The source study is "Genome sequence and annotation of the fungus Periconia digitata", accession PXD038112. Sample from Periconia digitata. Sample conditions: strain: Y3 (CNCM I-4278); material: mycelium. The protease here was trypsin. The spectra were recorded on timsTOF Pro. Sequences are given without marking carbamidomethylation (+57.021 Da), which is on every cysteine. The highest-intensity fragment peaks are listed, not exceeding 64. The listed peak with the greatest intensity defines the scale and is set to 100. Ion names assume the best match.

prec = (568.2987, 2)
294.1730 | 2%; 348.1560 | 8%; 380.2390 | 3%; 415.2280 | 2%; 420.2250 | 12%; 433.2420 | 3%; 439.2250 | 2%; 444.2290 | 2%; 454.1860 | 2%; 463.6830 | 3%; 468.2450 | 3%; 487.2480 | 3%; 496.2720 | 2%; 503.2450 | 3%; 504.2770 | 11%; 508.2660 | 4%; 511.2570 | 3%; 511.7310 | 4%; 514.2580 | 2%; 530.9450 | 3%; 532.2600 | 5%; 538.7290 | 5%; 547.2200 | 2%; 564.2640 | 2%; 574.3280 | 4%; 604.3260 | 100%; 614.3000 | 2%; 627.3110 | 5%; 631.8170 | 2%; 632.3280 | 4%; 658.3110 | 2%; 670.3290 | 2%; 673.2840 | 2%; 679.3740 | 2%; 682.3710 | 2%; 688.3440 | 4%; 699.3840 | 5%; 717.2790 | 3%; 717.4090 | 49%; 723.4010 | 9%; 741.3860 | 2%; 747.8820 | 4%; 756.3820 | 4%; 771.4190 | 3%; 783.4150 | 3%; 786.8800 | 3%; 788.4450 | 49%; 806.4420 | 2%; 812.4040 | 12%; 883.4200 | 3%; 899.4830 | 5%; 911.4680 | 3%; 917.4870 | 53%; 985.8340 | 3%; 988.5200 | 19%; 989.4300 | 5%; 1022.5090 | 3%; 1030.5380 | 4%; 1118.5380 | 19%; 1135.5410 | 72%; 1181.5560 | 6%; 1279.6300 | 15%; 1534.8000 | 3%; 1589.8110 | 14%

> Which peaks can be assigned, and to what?
y6 604.3260; y7 +L 717.4090; y8 +A 788.4450; y9 +E 917.4870; y10 +A 988.5200; b3 +FAE 348.1560; y8-NH3 771.4190; y9-H2O 899.4830; b5-H2O 514.2580

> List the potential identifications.
FAEALPSATTK [99%]

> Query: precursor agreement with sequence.
With a calculated m/z of 568.3033, the error comes to -8.1 ppm.

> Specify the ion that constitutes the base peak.
m/z 604.3260 is assigned as y6, that is, the last 6 residues (PSATTK), charge 1+.